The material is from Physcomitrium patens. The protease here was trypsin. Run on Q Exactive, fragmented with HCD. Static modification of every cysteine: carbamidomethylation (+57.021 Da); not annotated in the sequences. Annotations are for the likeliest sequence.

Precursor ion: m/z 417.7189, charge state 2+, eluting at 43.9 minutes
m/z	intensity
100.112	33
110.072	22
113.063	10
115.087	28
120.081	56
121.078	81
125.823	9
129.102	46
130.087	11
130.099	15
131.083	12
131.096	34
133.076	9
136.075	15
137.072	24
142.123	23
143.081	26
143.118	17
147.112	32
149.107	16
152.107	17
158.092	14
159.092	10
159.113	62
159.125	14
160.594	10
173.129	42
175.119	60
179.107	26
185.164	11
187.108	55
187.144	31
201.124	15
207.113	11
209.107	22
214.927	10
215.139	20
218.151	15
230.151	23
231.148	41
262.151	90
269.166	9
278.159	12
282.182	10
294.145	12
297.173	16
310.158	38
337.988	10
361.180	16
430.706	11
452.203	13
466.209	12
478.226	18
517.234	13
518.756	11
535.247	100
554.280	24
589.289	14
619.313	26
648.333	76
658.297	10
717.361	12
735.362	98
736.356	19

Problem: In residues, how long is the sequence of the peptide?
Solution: Peptide length = 8 residues.

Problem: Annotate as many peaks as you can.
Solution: y1 +R = 175.119; y2 +S = 262.151; y4 +TD = 478.226; y5 +G = 535.247; y6 +L = 648.333; y7 +S = 735.362; b2 +VS = 187.108; y1-NH3 = 158.092; y5-H2O = 517.234; b3-H2O = 282.182; a2 = 159.113

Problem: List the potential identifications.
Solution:
1. VSLGTDSR - 99%

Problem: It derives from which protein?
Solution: phosphoglucomutase (alpha-D-glucose-1,6-bisphosphate-dependent) (LOC112273514, A0A7I4FD23), residues 147 to 154.